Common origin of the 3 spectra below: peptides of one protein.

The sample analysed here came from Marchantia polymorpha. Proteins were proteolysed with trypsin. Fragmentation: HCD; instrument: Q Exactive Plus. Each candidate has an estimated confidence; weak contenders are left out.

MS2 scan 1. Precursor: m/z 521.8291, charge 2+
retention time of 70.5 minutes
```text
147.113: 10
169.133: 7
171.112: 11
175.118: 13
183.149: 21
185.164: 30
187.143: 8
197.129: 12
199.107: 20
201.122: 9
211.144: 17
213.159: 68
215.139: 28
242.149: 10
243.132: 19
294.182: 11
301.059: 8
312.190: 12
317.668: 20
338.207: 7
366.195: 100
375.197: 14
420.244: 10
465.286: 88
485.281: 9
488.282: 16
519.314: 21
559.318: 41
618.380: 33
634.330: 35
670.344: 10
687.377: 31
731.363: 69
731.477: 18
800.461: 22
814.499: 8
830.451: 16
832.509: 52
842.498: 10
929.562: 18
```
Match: LPTLVVSSVK (0.99)
Fragment ions:
```text
147.113: 10 [y1+]
169.133: 7 [?]
171.112: 11 [?]
175.118: 13 [?]
183.149: 21 [a2+]
185.164: 30 [?]
187.143: 8 [?]
197.129: 12 [?]
199.107: 20 [?]
201.122: 9 [?]
211.144: 17 [b2+]
213.159: 68 [?]
215.139: 28 [?]
242.149: 10 [?]
243.132: 19 [?]
294.182: 11 [b3-H2O+]
301.059: 8 [?]
312.190: 12 [b3+]
317.668: 20 [?]
338.207: 7 [?]
366.195: 100 [?]
375.197: 14 [?]
420.244: 10 [y4+]
465.286: 88 [y9++]
485.281: 9 [?]
488.282: 16 [?]
519.314: 21 [y5+]
559.318: 41 [?]
618.380: 33 [y6+]
634.330: 35 [?]
670.344: 10 [?]
687.377: 31 [?]
731.363: 69 [?]
731.477: 18 [?]
800.461: 22 [?]
814.499: 8 [y8-H2O+]
830.451: 16 [?]
832.509: 52 [y8+]
842.498: 10 [?]
929.562: 18 [y9+]
```

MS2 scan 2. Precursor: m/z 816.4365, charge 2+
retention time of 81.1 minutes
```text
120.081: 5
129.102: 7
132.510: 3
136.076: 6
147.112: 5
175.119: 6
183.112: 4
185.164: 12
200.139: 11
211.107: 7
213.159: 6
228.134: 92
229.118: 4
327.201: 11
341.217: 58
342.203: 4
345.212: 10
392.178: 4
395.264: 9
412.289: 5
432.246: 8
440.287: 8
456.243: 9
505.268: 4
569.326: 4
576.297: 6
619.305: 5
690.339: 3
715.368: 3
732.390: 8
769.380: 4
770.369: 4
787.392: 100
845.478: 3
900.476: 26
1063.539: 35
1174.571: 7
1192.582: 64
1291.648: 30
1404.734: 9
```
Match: INLVEYLPNGSSPTK (0.99)
Fragment ions:
```text
120.081: 5 [?]
129.102: 7 [y1-H2O+]
132.510: 3 [?]
136.076: 6 [imm Y]
147.112: 5 [y1+]
175.119: 6 [?]
183.112: 4 [?]
185.164: 12 [internal LV-CO]
200.139: 11 [a2+]
211.107: 7 [b2-NH3+]
213.159: 6 [internal LV]
228.134: 92 [b2+]
229.118: 4 [internal VE]
327.201: 11 [y3-H2O+]
341.217: 58 [b3+]
342.203: 4 [internal LVE]
345.212: 10 [y3+]
392.178: 4 [internal VEY]
395.264: 9 [?]
412.289: 5 [a4+]
432.246: 8 [y4+]
440.287: 8 [b4+]
456.243: 9 [internal NLVE]
505.268: 4 [internal LVEY]
569.326: 4 [b5+]
576.297: 6 [y6+]
619.305: 5 [?]
690.339: 3 [y7+]
715.368: 3 [b6-NH3+]
732.390: 8 [b6+]
769.380: 4 [y8-H2O+]
770.369: 4 [y8-NH3+]
787.392: 100 [y8+]
845.478: 3 [b7+]
900.476: 26 [y9+]
1063.539: 35 [y10+]
1174.571: 7 [y11-H2O+]
1192.582: 64 [y11+]
1291.648: 30 [y12+]
1404.734: 9 [y13+]
```

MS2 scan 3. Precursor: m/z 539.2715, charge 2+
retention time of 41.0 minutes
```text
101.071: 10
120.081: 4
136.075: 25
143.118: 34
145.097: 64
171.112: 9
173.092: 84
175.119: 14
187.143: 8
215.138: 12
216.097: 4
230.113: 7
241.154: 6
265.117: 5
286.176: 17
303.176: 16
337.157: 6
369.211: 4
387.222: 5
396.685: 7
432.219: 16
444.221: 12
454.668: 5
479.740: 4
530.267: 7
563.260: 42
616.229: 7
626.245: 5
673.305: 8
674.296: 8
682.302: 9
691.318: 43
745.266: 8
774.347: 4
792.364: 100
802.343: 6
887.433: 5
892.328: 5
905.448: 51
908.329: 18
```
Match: TALTQMEGAR (0.99)
Fragment ions:
```text
101.071: 10 [imm Q]
120.081: 4 [?]
136.075: 25 [?]
143.118: 34 [?]
145.097: 64 [a2+]
171.112: 9 [?]
173.092: 84 [b2+]
175.119: 14 [y1+]
187.143: 8 [internal LT-CO]
215.138: 12 [internal LT]
216.097: 4 [?]
230.113: 7 [internal TQ]
241.154: 6 [?]
265.117: 5 [?]
286.176: 17 [b3+]
303.176: 16 [y3+]
337.157: 6 [y6-H2O++]
369.211: 4 [b4-H2O+]
387.222: 5 [b4+]
396.685: 7 [y7++]
432.219: 16 [y4+]
444.221: 12 [y8-H2O++]
454.668: 5 [?]
479.740: 4 [y9-H2O++]
530.267: 7 [parent-H2O++]
563.260: 42 [y5+]
616.229: 7 [?]
626.245: 5 [?]
673.305: 8 [y6-H2O+]
674.296: 8 [y6-NH3+]
682.302: 9 [?]
691.318: 43 [y6+]
745.266: 8 [?]
774.347: 4 [y7-H2O+]
792.364: 100 [y7+]
802.343: 6 [?]
887.433: 5 [y8-H2O+]
892.328: 5 [?]
905.448: 51 [y8+]
908.329: 18 [?]
```

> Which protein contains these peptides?
AB hydrolase-1 domain-containing protein (AXG93_3988s1140, A0A176VLS5).

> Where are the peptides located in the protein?
INLVEYLPNGSSPTK (111-125), TALTQMEGAR (307-316), LPTLVVSSVK (347-356).

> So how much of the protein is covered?
Sequence coverage: 35/406 residues, 9%.